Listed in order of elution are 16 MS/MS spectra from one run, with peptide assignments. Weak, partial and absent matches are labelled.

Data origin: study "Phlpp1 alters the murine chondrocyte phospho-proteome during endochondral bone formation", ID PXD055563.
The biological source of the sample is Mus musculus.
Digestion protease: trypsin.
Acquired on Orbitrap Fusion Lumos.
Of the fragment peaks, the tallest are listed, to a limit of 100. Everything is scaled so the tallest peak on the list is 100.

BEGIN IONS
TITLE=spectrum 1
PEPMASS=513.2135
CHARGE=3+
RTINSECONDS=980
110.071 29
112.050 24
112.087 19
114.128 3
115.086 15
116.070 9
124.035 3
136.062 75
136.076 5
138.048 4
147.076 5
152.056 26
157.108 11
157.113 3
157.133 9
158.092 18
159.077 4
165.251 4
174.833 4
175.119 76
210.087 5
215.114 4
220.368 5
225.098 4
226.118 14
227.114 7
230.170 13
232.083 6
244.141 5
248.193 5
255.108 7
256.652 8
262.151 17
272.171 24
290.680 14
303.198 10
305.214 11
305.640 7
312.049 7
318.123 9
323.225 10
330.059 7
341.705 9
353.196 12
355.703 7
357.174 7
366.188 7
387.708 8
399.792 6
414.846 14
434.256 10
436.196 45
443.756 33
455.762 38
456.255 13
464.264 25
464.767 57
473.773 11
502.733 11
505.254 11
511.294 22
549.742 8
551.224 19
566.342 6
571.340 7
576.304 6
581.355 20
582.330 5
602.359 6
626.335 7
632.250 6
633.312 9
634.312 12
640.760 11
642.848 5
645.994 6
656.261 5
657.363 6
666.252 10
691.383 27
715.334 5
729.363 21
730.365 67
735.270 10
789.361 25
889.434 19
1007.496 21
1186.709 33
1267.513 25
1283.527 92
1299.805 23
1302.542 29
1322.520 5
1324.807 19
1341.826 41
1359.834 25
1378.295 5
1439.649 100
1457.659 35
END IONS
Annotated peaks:
ion	m/z
y1	175.12
y3	436.20
y4	551.22
y5	666.25
b1	434.26
b3^2	353.20
y1-H2O	157.11
y1-NH3	158.09
y2-NH3	318.12
y3-NH3^2	210.09
y6-H3PO4	735.27
b4-H3PO4^2	387.71
b5-H3PO4	889.43
b6-H3PO4^2	502.73
immonium R-NH3	112.09
cleaved tag	305.21
Suggested sequence: [TMTpro]-ERDS[Phospho]DDTC[Carbamidomethyl]R 90%
Share of listed intensity explained: 18%; Order not fixed by the main ion series: R2-D3, T7-C8

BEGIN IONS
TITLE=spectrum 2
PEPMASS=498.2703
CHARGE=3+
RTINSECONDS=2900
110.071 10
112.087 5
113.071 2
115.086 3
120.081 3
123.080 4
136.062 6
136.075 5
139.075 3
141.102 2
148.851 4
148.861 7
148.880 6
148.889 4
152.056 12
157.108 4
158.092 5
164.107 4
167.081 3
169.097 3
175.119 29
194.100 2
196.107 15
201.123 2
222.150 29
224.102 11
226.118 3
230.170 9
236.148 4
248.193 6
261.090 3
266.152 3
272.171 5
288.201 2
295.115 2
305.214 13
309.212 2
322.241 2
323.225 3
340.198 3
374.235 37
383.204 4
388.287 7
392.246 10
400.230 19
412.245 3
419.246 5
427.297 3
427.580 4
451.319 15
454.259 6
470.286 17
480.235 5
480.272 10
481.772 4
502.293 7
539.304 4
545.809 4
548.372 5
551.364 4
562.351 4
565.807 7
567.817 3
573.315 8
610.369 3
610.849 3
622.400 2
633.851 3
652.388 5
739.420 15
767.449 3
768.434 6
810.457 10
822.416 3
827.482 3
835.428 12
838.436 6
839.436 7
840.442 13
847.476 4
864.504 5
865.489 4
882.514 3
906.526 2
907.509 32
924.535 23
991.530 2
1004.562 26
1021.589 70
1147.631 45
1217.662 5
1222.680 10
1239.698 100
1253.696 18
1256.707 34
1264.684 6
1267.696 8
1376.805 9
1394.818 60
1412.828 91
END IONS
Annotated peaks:
ion	m/z
y1	175.12
y3	400.23
y7	827.48
y8	924.54
y9	1021.59
y1-H2O	157.11
y1-NH3	158.09
y3-NH3	383.20
y4-NH3	539.30
y5-NH3	652.39
y6-NH3	739.42
y7-NH3	810.46
y8-H2O	906.53
y8-NH3	907.51
y8-NH3^2	454.26
y9-NH3	1004.56
y9-H2O^2	502.29
internal-PPA	266.15
immonium R-NH3	112.09
cleaved tag	305.21
Suggested sequence: [TMTpro]-S[Phospho]PPASLRPQR 95%
Share of listed intensity explained: 26%; Order not fixed by the main ion series: A4-R7, P8-Q9

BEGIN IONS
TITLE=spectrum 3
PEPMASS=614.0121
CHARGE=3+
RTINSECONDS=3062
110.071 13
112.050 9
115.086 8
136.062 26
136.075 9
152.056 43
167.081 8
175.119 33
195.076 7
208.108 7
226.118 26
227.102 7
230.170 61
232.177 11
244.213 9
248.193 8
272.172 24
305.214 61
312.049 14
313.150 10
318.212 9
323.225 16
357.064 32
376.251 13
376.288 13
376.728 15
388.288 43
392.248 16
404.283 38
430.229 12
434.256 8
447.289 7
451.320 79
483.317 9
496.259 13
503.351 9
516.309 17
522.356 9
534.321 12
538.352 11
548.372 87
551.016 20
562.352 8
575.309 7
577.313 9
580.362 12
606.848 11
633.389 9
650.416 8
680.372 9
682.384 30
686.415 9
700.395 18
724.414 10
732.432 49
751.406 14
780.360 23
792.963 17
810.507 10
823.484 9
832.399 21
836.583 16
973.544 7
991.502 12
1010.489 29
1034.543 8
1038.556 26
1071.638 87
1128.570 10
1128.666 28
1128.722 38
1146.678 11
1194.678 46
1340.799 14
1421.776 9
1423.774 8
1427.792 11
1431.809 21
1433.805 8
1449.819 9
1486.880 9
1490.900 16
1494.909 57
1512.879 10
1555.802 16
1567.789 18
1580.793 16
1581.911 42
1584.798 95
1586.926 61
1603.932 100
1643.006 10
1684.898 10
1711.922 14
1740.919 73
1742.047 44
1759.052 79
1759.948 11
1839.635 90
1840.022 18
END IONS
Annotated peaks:
ion	m/z
y1	451.32
y2	548.37
b1	404.28
b2	836.58
b3^2	483.32
b5-H3PO4	1194.68
a1	376.29
prec	1840.02
cleaved tag	305.21
Suggested sequence: [TMTpro]-VK[TMTpro]EC[Carbamidomethyl]S[Phospho]PK[TMTpro] 60%

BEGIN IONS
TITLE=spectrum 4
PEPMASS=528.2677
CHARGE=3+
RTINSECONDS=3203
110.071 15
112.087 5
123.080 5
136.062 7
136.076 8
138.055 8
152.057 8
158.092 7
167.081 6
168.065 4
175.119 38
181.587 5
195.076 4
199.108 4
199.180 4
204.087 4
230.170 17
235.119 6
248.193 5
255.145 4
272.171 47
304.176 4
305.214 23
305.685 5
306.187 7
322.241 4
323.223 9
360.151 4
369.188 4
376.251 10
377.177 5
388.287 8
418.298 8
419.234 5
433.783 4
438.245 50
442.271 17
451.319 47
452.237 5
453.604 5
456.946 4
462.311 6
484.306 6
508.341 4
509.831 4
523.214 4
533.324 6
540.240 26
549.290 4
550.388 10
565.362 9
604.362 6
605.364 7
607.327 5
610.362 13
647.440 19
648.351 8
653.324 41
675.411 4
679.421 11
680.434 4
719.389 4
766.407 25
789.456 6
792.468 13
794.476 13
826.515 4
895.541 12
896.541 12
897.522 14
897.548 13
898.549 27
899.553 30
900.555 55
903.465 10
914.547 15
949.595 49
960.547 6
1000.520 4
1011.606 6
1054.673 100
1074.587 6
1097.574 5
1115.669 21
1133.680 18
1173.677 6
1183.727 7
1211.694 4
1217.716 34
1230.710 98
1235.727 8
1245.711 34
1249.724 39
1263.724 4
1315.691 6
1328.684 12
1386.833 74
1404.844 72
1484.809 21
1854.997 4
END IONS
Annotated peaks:
ion	m/z
y1	175.12
y3	377.18
y4	540.24
y5	653.32
y6	766.41
y7	903.47
y7^2	452.24
y8	1000.52
y9	1097.57
y9^2	549.29
y1-NH3	158.09
y3-NH3	360.15
y4-NH3	523.21
immonium H	110.07
immonium R-NH3	112.09
immonium Y	136.08
cleaved tag	305.21
Suggested sequence: [TMTpro]-T[Phospho]PPHLLYSDR 90%
Share of listed intensity explained: 15%; Order not fixed by the main ion series: S8-D9

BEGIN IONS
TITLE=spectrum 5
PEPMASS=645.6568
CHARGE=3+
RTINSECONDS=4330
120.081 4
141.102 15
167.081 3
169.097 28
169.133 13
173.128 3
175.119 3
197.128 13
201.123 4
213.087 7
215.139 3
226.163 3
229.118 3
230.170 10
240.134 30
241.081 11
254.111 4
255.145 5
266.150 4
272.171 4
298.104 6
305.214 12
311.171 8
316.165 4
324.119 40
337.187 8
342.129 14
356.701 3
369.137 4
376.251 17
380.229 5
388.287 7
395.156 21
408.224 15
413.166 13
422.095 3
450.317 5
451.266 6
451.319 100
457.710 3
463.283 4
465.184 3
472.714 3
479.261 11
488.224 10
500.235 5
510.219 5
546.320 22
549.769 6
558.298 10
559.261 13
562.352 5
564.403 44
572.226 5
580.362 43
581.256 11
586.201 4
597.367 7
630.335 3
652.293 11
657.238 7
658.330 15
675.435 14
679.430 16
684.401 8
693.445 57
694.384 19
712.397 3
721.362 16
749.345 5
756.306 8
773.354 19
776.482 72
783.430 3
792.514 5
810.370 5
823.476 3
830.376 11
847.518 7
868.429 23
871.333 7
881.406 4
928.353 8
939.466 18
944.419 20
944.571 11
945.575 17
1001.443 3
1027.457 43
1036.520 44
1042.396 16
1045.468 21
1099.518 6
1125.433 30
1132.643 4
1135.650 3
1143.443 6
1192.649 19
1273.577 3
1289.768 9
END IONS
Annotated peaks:
ion	m/z
y1	451.32
y1^2	226.16
y2	564.40
y3	679.43
y4	776.48
y5	847.52
y6	944.57
y4-NH3^2	380.23
b8-H3PO4	1273.58
internal-PAP	266.15
cleaved tag	305.21
Suggested sequence: [TMTpro]-YLS[Phospho]Y[Phospho]PAPDIK[TMTpro] 75%

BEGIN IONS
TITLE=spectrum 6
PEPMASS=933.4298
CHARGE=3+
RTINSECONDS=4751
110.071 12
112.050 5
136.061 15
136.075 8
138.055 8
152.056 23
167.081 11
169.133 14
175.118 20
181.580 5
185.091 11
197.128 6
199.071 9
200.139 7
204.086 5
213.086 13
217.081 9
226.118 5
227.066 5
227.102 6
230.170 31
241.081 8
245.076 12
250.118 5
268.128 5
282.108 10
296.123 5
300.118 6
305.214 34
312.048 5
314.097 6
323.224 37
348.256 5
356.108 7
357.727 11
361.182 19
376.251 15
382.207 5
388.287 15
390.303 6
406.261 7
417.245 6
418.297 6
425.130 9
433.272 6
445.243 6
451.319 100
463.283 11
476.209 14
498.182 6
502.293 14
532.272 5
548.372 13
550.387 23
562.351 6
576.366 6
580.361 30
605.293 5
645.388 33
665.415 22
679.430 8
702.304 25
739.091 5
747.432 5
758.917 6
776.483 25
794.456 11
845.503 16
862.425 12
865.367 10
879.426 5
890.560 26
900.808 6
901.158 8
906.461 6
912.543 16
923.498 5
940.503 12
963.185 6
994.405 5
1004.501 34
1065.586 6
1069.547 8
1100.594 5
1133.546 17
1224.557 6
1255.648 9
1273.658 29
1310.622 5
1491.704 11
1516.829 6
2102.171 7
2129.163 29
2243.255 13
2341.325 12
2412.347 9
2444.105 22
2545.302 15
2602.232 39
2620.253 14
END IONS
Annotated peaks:
ion	m/z
y1	451.32
y2	580.36
y3	679.43
y4	776.48
b1	376.25
b2	463.28
b3	576.37
y2-H2O	562.35
y5-H3PO4	845.50
y9-H3PO4	1273.66
b4-H3PO4	645.39
b7-H3PO4	1004.50
b8-H3PO4	1133.55
a1	348.26
a3	548.37
internal-PDS-H2O	282.11
internal-PDS	300.12
cleaved tag	305.21
Suggested sequence: [TMTpro]-ASLS[Phospho]PM[Oxidation]DEPVPDSES[Phospho]PVEK[TMTpro] 95%
Share of listed intensity explained: 31%; Order not fixed by the main ion series: S4-S15

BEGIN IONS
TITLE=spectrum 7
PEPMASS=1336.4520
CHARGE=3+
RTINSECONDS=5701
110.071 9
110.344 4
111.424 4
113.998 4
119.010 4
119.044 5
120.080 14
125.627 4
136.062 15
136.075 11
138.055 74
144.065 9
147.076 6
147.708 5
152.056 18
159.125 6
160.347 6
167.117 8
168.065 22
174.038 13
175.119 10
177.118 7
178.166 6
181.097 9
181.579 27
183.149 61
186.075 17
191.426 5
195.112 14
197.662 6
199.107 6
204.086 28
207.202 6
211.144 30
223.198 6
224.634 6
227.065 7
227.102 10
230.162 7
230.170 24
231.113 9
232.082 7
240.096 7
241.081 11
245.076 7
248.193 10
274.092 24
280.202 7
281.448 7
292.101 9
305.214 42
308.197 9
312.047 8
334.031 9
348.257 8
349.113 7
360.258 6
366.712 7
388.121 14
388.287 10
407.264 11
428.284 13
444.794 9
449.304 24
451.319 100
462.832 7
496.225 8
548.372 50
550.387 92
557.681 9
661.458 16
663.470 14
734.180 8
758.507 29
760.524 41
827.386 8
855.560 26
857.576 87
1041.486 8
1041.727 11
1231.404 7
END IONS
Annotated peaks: no ion series assigned
Suggested sequence: unknown

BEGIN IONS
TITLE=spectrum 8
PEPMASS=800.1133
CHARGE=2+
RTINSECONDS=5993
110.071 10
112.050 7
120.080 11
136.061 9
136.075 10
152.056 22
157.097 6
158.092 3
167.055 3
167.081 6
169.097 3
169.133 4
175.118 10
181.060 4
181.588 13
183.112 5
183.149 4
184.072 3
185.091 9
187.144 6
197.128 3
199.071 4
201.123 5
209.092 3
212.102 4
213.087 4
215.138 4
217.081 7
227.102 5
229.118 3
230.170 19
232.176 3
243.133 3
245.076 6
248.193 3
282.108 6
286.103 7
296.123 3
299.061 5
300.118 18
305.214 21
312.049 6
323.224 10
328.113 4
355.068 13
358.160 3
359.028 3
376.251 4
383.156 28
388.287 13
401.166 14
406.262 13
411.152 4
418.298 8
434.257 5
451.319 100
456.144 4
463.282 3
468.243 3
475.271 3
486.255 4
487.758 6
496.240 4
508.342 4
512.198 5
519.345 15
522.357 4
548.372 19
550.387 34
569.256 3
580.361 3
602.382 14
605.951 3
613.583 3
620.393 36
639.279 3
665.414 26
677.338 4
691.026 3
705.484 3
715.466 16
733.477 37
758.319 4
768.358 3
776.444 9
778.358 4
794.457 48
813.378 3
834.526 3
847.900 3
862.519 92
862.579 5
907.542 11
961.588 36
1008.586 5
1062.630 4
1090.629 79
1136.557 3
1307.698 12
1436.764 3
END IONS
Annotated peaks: no ion series assigned
Suggested sequence: unidentified

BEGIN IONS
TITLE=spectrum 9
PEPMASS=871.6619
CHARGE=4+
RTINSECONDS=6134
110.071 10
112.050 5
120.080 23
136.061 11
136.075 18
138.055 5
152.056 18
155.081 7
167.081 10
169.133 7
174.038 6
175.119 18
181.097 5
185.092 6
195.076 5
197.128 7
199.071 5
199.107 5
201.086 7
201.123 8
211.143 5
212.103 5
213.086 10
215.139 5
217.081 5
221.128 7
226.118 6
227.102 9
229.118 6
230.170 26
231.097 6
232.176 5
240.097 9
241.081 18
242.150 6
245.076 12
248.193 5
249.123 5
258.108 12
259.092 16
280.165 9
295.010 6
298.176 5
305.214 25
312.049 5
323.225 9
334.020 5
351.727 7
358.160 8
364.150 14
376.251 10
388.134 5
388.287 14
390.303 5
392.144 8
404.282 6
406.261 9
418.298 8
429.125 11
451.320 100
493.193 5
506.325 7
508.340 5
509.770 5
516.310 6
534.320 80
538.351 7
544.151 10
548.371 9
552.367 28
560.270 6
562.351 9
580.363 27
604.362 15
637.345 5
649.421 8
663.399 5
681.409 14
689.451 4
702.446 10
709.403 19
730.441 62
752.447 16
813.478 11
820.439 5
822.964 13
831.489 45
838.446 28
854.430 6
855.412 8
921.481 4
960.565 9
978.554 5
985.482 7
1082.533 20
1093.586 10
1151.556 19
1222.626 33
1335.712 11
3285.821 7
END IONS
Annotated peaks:
ion	m/z
y1	451.32
y2	580.36
y3	709.40
y4	838.45
y5	985.48
y6	1082.53
b1	406.26
b2	534.32
b4	730.44
b5	831.49
b6	978.55
b7	1093.59
b8	1222.63
b9	1335.71
y2-H2O	562.35
y4-H2O	820.44
y5-CH4SO	921.48
y7-H3PO4	1151.56
b2-H2O	516.31
b5-H2O	813.48
a2	506.33
a4	702.45
internal-PV-CO	169.13
internal-PV	197.13
internal-VT	201.12
internal-DE-CO	217.08
internal-TF-CO	221.13
internal-QP	226.12
internal-EV	229.12
internal-EE-CO	231.10
internal-QE-H2O	240.10
internal-EE-H2O	241.08
internal-IQ	242.15
internal-DE	245.08
internal-TF	249.12
internal-QE	258.11
internal-EE	259.09
internal-PVT-H2O	280.17
internal-PVT	298.18
internal-DEI	358.16
internal-TFD	364.15
internal-EEE	388.13
internal-FDE	392.14
internal-TFDE	493.19
internal-PVTFD	560.27
immonium F	120.08
cleaved tag	305.21
Suggested sequence: [TMTpro]-TQPVTFDEIQEVEEEGVS[Phospho]PM[Oxidation]EEEK[TMTpro] 99%
Share of listed intensity explained: 62%; Order not fixed by the main ion series: P3-V4, Q10-S18

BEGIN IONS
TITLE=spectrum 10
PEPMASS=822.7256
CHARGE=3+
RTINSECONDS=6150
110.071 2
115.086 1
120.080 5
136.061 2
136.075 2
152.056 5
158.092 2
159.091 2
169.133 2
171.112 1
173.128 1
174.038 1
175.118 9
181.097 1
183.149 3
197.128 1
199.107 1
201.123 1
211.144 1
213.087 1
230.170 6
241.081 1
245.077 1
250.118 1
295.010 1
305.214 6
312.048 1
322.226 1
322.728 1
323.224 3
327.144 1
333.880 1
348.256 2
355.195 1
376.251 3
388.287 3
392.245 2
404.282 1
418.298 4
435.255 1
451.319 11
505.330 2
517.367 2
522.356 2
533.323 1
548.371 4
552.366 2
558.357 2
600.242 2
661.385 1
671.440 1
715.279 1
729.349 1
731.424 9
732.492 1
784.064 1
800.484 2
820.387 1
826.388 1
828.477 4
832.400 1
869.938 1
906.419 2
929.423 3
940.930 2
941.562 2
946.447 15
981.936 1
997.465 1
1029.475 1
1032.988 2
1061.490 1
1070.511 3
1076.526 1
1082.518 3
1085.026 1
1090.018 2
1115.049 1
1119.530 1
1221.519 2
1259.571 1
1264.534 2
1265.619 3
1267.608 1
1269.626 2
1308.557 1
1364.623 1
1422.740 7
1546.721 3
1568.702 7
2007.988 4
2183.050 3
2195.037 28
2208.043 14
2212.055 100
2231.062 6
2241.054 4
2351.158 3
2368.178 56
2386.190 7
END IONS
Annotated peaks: no ion series assigned
Suggested sequence: no confident match

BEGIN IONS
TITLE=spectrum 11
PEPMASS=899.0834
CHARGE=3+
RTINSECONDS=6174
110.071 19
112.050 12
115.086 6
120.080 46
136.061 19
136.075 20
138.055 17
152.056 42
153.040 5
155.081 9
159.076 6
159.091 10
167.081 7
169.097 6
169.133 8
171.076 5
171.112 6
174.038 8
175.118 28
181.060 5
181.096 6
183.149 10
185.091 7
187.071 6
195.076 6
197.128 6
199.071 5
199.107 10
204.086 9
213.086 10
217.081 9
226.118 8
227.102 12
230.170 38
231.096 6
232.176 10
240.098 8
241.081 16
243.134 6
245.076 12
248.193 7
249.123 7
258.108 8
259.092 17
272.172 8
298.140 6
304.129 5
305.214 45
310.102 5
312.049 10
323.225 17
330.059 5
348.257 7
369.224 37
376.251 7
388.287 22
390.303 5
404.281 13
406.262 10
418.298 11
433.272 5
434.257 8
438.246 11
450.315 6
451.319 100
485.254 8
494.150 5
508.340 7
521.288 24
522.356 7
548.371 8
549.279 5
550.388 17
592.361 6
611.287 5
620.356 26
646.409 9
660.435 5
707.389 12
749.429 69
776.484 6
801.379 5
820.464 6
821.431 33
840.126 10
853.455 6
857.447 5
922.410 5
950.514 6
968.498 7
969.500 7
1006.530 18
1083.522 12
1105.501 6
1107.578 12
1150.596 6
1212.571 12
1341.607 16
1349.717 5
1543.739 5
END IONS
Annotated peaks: no ion series assigned
Suggested sequence: no reliable match

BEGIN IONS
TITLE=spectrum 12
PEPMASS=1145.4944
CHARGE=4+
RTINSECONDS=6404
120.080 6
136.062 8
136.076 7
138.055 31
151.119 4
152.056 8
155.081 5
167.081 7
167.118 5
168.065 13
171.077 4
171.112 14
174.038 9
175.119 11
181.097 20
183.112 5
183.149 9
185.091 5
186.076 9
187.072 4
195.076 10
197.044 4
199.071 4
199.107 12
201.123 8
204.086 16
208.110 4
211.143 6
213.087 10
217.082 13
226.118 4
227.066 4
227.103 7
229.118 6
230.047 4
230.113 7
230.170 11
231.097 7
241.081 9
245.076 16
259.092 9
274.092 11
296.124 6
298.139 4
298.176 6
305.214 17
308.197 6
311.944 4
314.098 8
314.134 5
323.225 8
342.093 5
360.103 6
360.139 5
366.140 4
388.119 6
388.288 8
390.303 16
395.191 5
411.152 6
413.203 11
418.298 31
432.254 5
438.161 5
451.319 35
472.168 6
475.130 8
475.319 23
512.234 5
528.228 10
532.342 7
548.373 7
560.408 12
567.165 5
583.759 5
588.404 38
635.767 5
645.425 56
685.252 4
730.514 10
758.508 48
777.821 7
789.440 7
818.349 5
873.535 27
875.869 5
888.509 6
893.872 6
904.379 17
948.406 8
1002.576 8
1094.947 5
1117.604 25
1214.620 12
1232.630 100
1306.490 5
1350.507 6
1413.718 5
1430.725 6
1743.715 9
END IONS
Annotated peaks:
ion	m/z
b1	418.30
b2	475.32
b3	588.40
b4	645.43
b5	758.51
b6	873.54
b7	1002.58
b8	1117.60
b9	1232.63
b11	1430.73
y8-H3PO4	948.41
y12-H3PO4	1350.51
y16-H3PO4^2	893.87
b9-H2O	1214.62
a1	390.30
a3	560.41
a5	730.51
internal-SAA	230.11
internal-DPT-H2O	296.12
internal-PTV	298.18
internal-PPL	308.20
internal-DPT	314.13
internal-DED-H2O	342.09
internal-DED	360.10
internal-TEE	360.14
internal-DPTV	413.20
internal-DEDD	475.13
internal-PLEGD	512.23
internal-PTVDD	528.23
cleaved tag	305.21
Suggested sequence: [TMTpro]-LGLGIDEDDPTVDDTSAAVTEEM[Oxidation]PPLEGDDDTS[Phospho]RMEEVD 55%; [TMTpro]-LGLGIDEDDPTVDDTSAAVTEEM[Oxidation]PPLEGDDDT[Phospho]SRMEEVD 35%
The fragments leave the site open.

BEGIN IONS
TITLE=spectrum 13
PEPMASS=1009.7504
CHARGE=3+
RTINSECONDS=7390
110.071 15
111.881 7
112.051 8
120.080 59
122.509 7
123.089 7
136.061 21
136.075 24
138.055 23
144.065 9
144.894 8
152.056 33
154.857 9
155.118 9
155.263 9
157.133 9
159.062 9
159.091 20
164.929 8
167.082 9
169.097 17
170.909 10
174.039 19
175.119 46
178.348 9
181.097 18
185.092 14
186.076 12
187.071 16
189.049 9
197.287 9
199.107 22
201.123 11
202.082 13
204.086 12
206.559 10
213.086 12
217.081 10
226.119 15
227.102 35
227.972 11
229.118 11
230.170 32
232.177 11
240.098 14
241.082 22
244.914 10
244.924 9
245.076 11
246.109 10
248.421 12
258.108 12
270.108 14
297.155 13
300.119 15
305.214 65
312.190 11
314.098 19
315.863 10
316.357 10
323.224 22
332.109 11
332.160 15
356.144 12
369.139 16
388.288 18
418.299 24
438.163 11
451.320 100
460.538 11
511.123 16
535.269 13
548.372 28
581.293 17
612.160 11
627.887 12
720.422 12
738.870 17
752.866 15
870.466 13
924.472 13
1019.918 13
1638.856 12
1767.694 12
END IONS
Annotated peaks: no ion series assigned
Suggested sequence: unidentified

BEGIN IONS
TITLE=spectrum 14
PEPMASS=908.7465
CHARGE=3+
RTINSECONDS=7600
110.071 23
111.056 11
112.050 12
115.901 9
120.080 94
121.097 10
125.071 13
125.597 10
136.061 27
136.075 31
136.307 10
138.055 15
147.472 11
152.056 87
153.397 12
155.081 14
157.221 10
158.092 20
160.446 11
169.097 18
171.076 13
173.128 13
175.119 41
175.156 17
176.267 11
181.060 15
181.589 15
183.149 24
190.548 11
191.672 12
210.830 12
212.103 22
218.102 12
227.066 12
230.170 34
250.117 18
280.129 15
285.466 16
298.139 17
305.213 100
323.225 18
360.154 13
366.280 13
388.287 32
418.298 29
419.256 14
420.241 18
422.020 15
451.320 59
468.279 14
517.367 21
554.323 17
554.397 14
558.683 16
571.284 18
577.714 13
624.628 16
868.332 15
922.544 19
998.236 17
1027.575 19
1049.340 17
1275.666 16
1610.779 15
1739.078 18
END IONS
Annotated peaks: no ion series assigned
Suggested sequence: no peptide assigned

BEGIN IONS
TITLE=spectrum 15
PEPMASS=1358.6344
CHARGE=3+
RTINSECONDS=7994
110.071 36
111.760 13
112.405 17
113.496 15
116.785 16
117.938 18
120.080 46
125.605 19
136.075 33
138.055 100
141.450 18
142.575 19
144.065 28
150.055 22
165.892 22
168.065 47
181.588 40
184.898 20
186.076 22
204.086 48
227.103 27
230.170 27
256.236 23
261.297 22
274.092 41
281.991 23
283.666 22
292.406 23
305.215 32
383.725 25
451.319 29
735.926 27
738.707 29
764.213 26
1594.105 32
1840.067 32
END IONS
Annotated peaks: no ion series assigned
Suggested sequence: no reliable match

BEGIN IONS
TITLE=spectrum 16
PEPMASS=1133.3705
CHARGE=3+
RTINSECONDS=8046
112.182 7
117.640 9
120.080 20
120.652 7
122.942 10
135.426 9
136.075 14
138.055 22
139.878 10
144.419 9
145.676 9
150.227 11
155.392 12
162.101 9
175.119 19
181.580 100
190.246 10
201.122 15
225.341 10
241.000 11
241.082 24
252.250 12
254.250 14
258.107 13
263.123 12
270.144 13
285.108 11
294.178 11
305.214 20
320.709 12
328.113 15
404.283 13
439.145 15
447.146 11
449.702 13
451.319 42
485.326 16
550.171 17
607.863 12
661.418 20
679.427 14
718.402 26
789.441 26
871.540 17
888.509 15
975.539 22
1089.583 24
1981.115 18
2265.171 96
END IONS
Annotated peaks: no ion series assigned
Suggested sequence: no reliable match